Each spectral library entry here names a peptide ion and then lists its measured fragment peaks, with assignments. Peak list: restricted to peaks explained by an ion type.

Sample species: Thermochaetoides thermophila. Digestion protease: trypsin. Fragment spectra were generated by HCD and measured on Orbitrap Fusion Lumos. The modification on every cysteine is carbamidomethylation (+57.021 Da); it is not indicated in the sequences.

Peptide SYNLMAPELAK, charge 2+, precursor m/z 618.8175
mz:986.5331 ab:43 = y9
mz:969.5062 ab:12 = y9-NH3
mz:872.4905 ab:30 = y8
mz:759.4059 ab:96 = y7
mz:628.3661 ab:70 = y6
mz:610.3542 ab:4 = y6-H2O
mz:557.3289 ab:60 = y5
mz:478.2297 ab:11 = b4
mz:450.2340 ab:5 = a4
mz:411.2243 ab:8 = int. APEL
mz:365.1453 ab:35 = b3
mz:359.1734 ab:4 = int. NLM
mz:340.1859 ab:14 = int. PEL
mz:337.1501 ab:6 = a3
mz:331.2333 ab:13 = y3
mz:298.1399 ab:4 = int. APE
mz:278.1130 ab:9 = int. YN
mz:251.1021 ab:36 = b2
mz:243.1341 ab:4 = int. EL
mz:228.1338 ab:11 = int. NL
mz:227.1022 ab:10 = int. PE
mz:223.1073 ab:100 = a2
mz:218.1497 ab:7 = y2
mz:215.1387 ab:8 = int. EL-CO
mz:201.1231 ab:4 = y2-NH3
mz:200.1389 ab:26 = y2-H2O
Reliability: very strong, 99%

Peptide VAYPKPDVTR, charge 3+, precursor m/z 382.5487
mz:812.4608 ab:28 = y7
mz:715.4085 ab:11 = y6
mz:587.3142 ab:100 = y5
mz:570.2880 ab:4 = y5-NH3
mz:523.7856 ab:1 = y9^2
mz:490.2615 ab:4 = y4
mz:488.2664 ab:5 = y8^2
mz:473.2345 ab:1 = y4-NH3
mz:406.7349 ab:10 = y7^2
mz:389.2186 ab:6 = int. YPK
mz:375.2350 ab:17 = y3
mz:358.2094 ab:9 = y6^2
mz:349.6952 ab:2 = y6-NH3^2
mz:312.1552 ab:2 = int. PDV
mz:294.1608 ab:5 = y5^2
mz:276.1671 ab:1 = y2
Reliability: very strong, 99%

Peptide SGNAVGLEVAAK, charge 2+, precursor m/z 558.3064
mz:1028.5652 ab:1 = y11
mz:971.5499 ab:2 = y10
mz:954.5239 ab:1 = y10-NH3
mz:857.5076 ab:19 = y9
mz:786.4708 ab:49 = y8
mz:687.4027 ab:100 = y7
mz:669.3969 ab:1 = y7-H2O
mz:630.3810 ab:7 = y6
mz:549.7913 ab:1 = parent-NH3^2
mz:517.2979 ab:7 = y5
mz:499.2849 ab:2 = y5-H2O
mz:469.2043 ab:1 = b6-NH3
mz:429.2091 ab:7 = b5
mz:412.1825 ab:7 = b5-NH3
mz:401.2142 ab:6 = a5
mz:399.2237 ab:5 = int. VGLE
mz:388.2552 ab:8 = y4
mz:371.1919 ab:2 = int. EVAA
mz:330.1405 ab:38 = b4
mz:313.1140 ab:5 = b4-NH3
mz:312.1299 ab:3 = b4-H2O
mz:302.1458 ab:10 = a4
mz:300.1554 ab:7 = int. GLE
mz:289.1868 ab:13 = y3
mz:285.1554 ab:3 = int. NAV
mz:259.1035 ab:33 = b3
mz:243.1082 ab:3 = int. GNA
mz:241.0923 ab:2 = b3-H2O
mz:231.1087 ab:3 = a3
mz:218.1496 ab:7 = y2
mz:186.0870 ab:5 = int. NA
Reliability: very strong, 99%